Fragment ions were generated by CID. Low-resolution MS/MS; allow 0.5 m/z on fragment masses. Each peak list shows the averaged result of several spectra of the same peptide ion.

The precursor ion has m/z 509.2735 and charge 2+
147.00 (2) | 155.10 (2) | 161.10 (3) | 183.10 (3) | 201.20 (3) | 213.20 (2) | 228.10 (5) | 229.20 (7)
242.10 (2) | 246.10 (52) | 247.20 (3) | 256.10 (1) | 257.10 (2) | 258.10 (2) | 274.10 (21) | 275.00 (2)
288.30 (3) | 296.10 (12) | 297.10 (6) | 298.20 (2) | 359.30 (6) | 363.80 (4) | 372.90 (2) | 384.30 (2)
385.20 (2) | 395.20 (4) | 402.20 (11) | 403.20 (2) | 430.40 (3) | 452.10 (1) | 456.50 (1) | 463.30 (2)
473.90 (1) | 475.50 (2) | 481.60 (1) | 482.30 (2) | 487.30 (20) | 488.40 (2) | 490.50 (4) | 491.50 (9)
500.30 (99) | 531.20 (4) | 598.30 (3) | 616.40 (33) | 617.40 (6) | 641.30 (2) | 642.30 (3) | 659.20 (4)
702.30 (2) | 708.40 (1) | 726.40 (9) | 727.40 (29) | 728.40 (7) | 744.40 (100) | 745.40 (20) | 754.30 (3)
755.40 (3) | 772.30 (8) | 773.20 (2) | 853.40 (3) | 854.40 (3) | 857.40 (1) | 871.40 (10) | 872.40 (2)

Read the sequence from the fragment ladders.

For the precursor at m/z 509.2735 in charge state 2+, the neutral mass is 1016.532 Da.

y ladder from the C-terminus, baseline water + proton = 19.018:
y(n) 359.30: +340.28 = a gap, not read here
y(n) 430.40: +71.10 = A
y(n) 487.30: +56.90 = G
y(n) 616.40: +129.10 = E
y(n) 744.40: +128.00 = K/Q
From the last y ion up to MH+: 273.14 = a gap that could be S + W

b series, N-terminal residue first, counted from a proton (1.007):
b2 274.10: +273.09 = a gap that could be S + W
b3 402.20: +128.10 = K/Q
b4 531.20: +129.00 = E
b(n) 659.20: +128.00 = a gap that could be K/Q, or A + G
b(n) 772.30: +113.10 = L/I
b(n) 871.40: +99.10 = V
Beyond the last b ion, up to the whole peptide (MH+, less water): 128.13 = K/Q

That gives [273.09](K/Q)EGALV(K/Q); these steps do not settle the rest. Read L as L or I.

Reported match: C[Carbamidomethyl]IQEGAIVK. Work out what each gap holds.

273.09 Da is C[Carbamidomethyl]I, whose residues add up to 273.115.
Total: 1016.532 Da calculated, 1016.532 Da from the precursor.

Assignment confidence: confident
Annotated peaks: 359.30 = y3, 430.40 = y4, 487.30 = y5, 616.40 = y6, 744.40 = y7, 274.10 = b2, 402.20 = b3, 531.20 = b4, 659.20 = b6, 772.30 = b7, 871.40 = b8, 228.10 = y2-H2O, 229.20 = y2-NH3, 598.30 = y6-H2O, 726.40 = y7-H2O, 727.40 = y7-NH3, 641.30 = b6-H2O, 642.30 = b6-NH3, 754.30 = b7-H2O, 853.40 = b8-H2O, 854.40 = b8-NH3, 246.10 = a2 or y2, 500.30 = prec-H2O++, 403.20 = b3 13C, 488.40 = y5 13C, 617.40 = y6 13C, 728.40 = y7-NH3 13C, 745.40 = y7 13C, 773.20 = b7 13C, 872.40 = b8 13C